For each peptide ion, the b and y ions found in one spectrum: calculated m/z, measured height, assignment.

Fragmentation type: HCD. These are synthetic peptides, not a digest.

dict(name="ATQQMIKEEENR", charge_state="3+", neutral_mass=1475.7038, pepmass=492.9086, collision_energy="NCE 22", ions={173.09: (0.250, "b2"), 289.16: (0.040, "y2"), 301.15: (0.020, "b3"), 402.70: (0.200, "y6²⁺"), 418.20: (0.060, "y3"), 429.21: (0.020, "b4"), 459.24: (0.130, "y7²⁺"), 465.74: (0.020, "b8²⁺"), 524.76: (0.190, "y8²⁺"), 530.26: (0.020, "b9²⁺"), 547.25: (0.050, "y4"), 560.25: (0.040, "b5"), 588.79: (0.430, "y9²⁺"), 652.82: (1.000, "y10²⁺"), 673.33: (0.040, "b6"), 676.29: (0.070, "y5"), 703.34: (0.230, "y11²⁺"), 804.38: (0.020, "y6")})

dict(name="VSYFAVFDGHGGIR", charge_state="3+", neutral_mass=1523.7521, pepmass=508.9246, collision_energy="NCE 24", ions={175.12: (0.030, "y1"), 187.11: (0.350, "b2"), 270.16: (0.010, "y5²⁺"), 298.67: (0.060, "y6²⁺"), 345.22: (0.020, "y3"), 350.17: (0.070, "b3"), 356.18: (0.050, "y7²⁺"), 402.25: (0.090, "y4"), 429.71: (0.310, "y8²⁺"), 479.25: (0.420, "y9²⁺"), 497.24: (0.030, "b4"), 514.77: (1.000, "y10²⁺"), 539.30: (0.040, "y5"), 568.28: (0.040, "b5"), 588.30: (0.960, "y11²⁺"), 596.33: (0.140, "y6"), 669.83: (0.890, "y12²⁺"), 711.35: (0.190, "y7"), 713.35: (0.770, "y13²⁺"), 858.42: (0.360, "y8"), 957.49: (0.110, "y9"), 1028.53: (0.100, "y10"), 1175.60: (0.020, "y11")})

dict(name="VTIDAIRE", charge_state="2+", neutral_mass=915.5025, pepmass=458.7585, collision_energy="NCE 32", ions={201.12: (0.300, "b2"), 304.16: (0.040, "y2"), 358.70: (0.020, "y6²⁺"), 417.25: (0.070, "y3"), 488.28: (0.480, "y4"), 603.31: (0.900, "y5"), 716.39: (1.000, "y6"), 817.44: (0.520, "y7")})

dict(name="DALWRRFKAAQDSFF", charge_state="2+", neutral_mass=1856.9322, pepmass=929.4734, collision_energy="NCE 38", ions={166.09: (0.130, "y1"), 187.07: (0.190, "b2"), 300.16: (0.130, "b3"), 313.15: (0.120, "y2"), 537.30: (0.090, "b8²⁺"), 572.82: (0.040, "b9²⁺"), 608.34: (0.110, "b10²⁺"), 642.34: (0.090, "b5"), 672.37: (0.540, "b11²⁺"), 729.88: (1.000, "b12²⁺"), 773.40: (0.050, "b13²⁺"), 798.44: (0.210, "b6"), 846.93: (0.050, "b14²⁺"), 871.96: (0.370, "y14²⁺"), 945.51: (0.210, "b7"), 1216.61: (0.060, "y10")})

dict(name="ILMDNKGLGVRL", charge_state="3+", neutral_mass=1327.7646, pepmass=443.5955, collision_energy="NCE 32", ions={132.10: (0.420, "y1"), 227.18: (0.170, "b2"), 371.75: (0.130, "y7²⁺"), 428.77: (0.210, "y8²⁺"), 444.29: (0.310, "y4"), 486.29: (0.250, "y9²⁺"), 551.81: (0.680, "y10²⁺"), 557.38: (0.170, "y5"), 608.35: (0.330, "y11²⁺"), 614.40: (1.000, "y6"), 742.49: (0.140, "y7"), 856.54: (0.110, "y8"), 971.56: (0.210, "y9")})

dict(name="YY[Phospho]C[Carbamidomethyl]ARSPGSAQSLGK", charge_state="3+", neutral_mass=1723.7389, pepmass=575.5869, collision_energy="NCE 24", ions={147.11: (0.030, "y1"), 204.13: (0.090, "y2"), 317.22: (0.010, "y3"), 397.64: (0.160, "b5²⁺"), 404.25: (0.040, "y4"), 407.10: (0.280, "b2"), 422.73: (0.240, "y9²⁺"), 441.15: (0.170, "b6²⁺"), 466.25: (0.060, "y10²⁺"), 489.68: (0.030, "b7²⁺"), 518.19: (0.090, "b8²⁺"), 532.31: (0.040, "y5"), 544.30: (0.130, "y11²⁺"), 561.71: (0.070, "b9²⁺"), 567.13: (0.040, "b3"), 579.81: (0.210, "y12²⁺"), 597.23: (0.020, "b10²⁺"), 603.35: (0.060, "y6"), 638.17: (0.010, "b4"), 659.83: (1.000, "y13²⁺"), 661.26: (0.050, "b11²⁺"), 690.38: (0.060, "y7"), 704.77: (0.050, "b12²⁺"), 747.40: (0.080, "y8"), 761.31: (0.030, "b13²⁺"), 781.35: (0.590, "y14²⁺"), 789.82: (0.020, "b14²⁺"), 794.27: (0.040, "b5"), 844.45: (0.100, "y9"), 881.30: (0.080, "b6"), 931.48: (0.050, "y10")})

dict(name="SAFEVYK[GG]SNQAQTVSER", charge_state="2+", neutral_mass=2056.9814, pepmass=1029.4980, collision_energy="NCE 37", ions={159.08: (0.100, "b2"), 175.12: (0.250, "y1"), 304.16: (0.060, "y2"), 306.14: (0.390, "b3"), 391.19: (0.310, "y3"), 435.19: (0.400, "b4"), 490.26: (0.150, "y4"), 534.26: (0.090, "b5"), 591.31: (0.200, "y5"), 697.32: (0.010, "b6"), 719.37: (0.190, "y6"), 762.87: (0.020, "y12²⁺"), 790.41: (0.310, "y7"), 918.46: (0.170, "y8"), 1032.51: (0.330, "y9"), 1119.54: (1.000, "y10"), 1361.68: (0.440, "y11"), 1524.74: (0.460, "y12"), 1623.81: (0.110, "y13"), 1752.85: (0.020, "y14")})

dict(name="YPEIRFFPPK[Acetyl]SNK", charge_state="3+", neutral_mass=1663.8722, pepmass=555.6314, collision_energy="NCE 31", ions={147.11: (0.040, "y1"), 261.12: (0.030, "b2"), 261.16: (0.040, "y2"), 308.18: (0.020, "y5²⁺"), 348.19: (0.060, "y3"), 356.70: (0.150, "y6²⁺"), 403.71: (0.010, "b6²⁺"), 477.25: (0.020, "b7²⁺"), 518.29: (0.030, "y4"), 525.77: (0.010, "b8²⁺"), 581.82: (0.030, "y9²⁺"), 615.35: (0.230, "y5"), 638.36: (0.240, "y10²⁺"), 702.89: (0.420, "y11²⁺"), 712.40: (0.270, "y6"), 751.41: (1.000, "y12²⁺"), 806.42: (0.020, "b6"), 859.47: (0.010, "y7"), 953.49: (0.050, "b7")})